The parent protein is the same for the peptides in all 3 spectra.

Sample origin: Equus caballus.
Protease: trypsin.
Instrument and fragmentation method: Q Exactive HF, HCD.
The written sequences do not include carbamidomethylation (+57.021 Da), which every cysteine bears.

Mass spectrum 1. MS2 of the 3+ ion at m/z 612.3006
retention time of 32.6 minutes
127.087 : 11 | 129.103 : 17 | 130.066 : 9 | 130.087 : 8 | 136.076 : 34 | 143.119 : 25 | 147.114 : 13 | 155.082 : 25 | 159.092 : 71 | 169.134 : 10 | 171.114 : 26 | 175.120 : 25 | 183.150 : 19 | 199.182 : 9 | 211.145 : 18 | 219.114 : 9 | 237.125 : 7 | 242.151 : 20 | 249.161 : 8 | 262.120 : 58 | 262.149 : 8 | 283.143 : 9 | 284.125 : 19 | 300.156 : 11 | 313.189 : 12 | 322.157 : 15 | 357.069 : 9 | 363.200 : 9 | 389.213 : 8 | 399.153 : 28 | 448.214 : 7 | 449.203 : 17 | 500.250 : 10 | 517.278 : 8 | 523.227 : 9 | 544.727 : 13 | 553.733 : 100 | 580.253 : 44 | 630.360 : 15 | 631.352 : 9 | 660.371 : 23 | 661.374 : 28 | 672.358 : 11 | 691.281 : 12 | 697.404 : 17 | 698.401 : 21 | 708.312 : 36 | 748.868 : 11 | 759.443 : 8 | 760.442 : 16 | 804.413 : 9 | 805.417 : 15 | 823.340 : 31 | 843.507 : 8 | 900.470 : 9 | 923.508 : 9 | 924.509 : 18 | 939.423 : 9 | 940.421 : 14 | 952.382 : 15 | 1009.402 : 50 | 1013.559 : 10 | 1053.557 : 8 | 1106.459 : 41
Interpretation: LQAFLGVPGEDQGCTSR
Conf.: 0.98
Ion assignments: y_1 = 175.120, y_2 = 262.149, y_3 = 363.200, y_4 = 523.227, y_4++ = 262.120, y_5 = 580.253, y_6 = 708.312, y_7 = 823.340, y_8 = 952.382, y_9 = 1009.402, y_10 = 1106.459, y_10++ = 553.733, b_2 = 242.151, b_3 = 313.189, b_6 = 630.360, y_6-NH3 = 691.281, y_10-H2O++ = 544.727, int(PG-CO) = 127.087, int(LG-CO) = 143.119, int(PG) = 155.082, int(LG) = 171.114, int(AF) = 219.114, int(PGE) = 284.125, int(PGED) = 399.153

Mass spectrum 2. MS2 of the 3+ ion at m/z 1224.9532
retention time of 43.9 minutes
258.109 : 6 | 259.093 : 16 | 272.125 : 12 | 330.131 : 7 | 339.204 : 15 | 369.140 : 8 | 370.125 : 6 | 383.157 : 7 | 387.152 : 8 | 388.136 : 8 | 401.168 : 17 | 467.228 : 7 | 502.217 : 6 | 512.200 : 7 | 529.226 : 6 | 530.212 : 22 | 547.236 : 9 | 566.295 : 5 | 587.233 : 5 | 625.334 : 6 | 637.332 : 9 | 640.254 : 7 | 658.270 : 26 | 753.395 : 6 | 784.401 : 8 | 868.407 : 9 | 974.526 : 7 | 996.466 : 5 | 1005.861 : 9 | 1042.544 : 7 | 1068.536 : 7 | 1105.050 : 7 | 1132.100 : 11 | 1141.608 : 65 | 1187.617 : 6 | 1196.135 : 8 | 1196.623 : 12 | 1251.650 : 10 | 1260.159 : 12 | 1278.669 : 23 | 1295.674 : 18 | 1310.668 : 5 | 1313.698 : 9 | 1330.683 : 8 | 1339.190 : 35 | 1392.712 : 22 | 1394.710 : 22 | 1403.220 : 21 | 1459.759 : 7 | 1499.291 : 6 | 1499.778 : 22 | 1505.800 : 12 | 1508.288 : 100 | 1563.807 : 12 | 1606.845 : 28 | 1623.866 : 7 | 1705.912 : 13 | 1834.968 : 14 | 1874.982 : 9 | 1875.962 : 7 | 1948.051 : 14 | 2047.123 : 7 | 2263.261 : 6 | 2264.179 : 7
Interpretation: AAEEEQPIQSAQQSEVLEVTLNHPFLFAVYER
Conf.: 0.99
Ion assignments: y_3 = 467.228, y_4 = 566.295, y_5 = 637.332, y_6 = 784.401, y_9 = 1141.608, y_10 = 1278.669, y_11 = 1392.712, y_12 = 1505.800, y_12++ = 753.395, y_13 = 1606.845, y_14 = 1705.912, y_15 = 1834.968, y_16 = 1948.051, y_16++ = 974.526, y_17 = 2047.123, y_19++ = 1132.100, y_20++ = 1196.135, y_21++ = 1260.159, y_22++ = 1295.674, y_23++ = 1339.190, y_24++ = 1403.220, y_25++ = 1459.759, y_26++ = 1508.288, b_3 = 272.125, b_4 = 401.168, b_5 = 530.212, b_6 = 658.270, b_8 = 868.407, b_9 = 996.466, y_20-NH3++ = 1187.617, y_21-NH3++ = 1251.650, y_23-NH3++ = 1330.683, y_24-NH3++ = 1394.710, y_26-H2O++ = 1499.291, y_26-NH3++ = 1499.778, y_27-NH3++ = 1563.807, b_4-H2O = 383.157, b_5-H2O = 512.200, b_6-H2O = 640.254, a_5 = 502.217, int(EQ) = 258.109, int(EE) = 259.093, int(AEE) = 330.131, int(QPI) = 339.204, int(EEQ-H2O) = 369.140, int(EEE-H2O) = 370.125, int(EEQ) = 387.152, int(EEE) = 388.136, int(PIQSAQ) = 625.334

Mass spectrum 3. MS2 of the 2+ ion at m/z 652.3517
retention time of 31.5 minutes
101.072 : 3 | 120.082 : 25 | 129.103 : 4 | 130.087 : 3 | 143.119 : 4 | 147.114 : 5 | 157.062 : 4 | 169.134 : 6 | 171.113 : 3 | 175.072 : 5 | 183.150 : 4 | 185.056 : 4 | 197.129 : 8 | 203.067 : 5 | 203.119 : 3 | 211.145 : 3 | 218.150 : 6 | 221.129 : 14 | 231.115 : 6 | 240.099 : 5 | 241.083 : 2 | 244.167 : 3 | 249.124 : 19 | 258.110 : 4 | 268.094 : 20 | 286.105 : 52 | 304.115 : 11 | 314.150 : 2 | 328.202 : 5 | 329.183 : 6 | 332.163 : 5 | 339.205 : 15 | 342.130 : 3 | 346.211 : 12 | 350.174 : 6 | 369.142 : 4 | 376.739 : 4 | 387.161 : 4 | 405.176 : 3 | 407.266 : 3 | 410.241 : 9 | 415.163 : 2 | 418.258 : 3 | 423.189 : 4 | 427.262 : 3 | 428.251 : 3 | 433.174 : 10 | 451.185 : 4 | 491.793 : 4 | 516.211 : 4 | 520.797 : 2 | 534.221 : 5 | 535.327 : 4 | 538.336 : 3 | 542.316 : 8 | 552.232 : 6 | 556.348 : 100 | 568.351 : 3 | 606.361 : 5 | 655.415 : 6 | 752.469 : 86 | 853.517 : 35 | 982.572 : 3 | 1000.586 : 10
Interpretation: DSTFTPVPIQAK
Conf.: 0.99
Ion assignments: y_1 = 147.114, y_2 = 218.150, y_3 = 346.211, y_5 = 556.348, y_6 = 655.415, y_7 = 752.469, y_7++ = 376.739, y_8 = 853.517, y_8++ = 427.262, y_9 = 1000.586, b_2 = 203.067, b_3 = 304.115, b_4 = 451.185, b_5 = 552.232, y_1-H2O = 129.103, y_1-NH3 = 130.087, y_3-H2O = 328.202, y_3-NH3 = 329.183, y_8-H2O++ = 418.258, y_9-H2O = 982.572, y_9-H2O++ = 491.793, y_10-H2O++ = 542.316, b_2-H2O = 185.056, b_3-H2O = 286.105, b_4-H2O = 433.174, b_5-H2O = 534.221, a_2 = 175.072, a_4 = 423.189, int(PV-CO) = 169.134, int(PI-CO) = 183.150, int(PV) = 197.129, int(PI) = 211.145, int(TF-CO) = 221.129, int(TF-H2O) = 231.115, int(TF) = 249.124, int(TFT-H2O) = 332.163, int(PIQ) = 339.205, int(TFT) = 350.174, int(PVPI) = 407.266, int(PIQA) = 410.241, int(PVPIQ) = 535.327, int(PVPIQA) = 606.361, imm Q = 101.072, imm F = 120.082

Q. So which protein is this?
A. Angiotensinogen (AGT, F6W4R2).

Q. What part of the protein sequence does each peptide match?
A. DSTFTPVPIQAK (80-91), LQAFLGVPGEDQGCTSR (173-189), AAEEEQPIQSAQQSEVLEVTLNHPFLFAVYER (450-481).

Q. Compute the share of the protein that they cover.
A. 61 out of 499 residues (12%).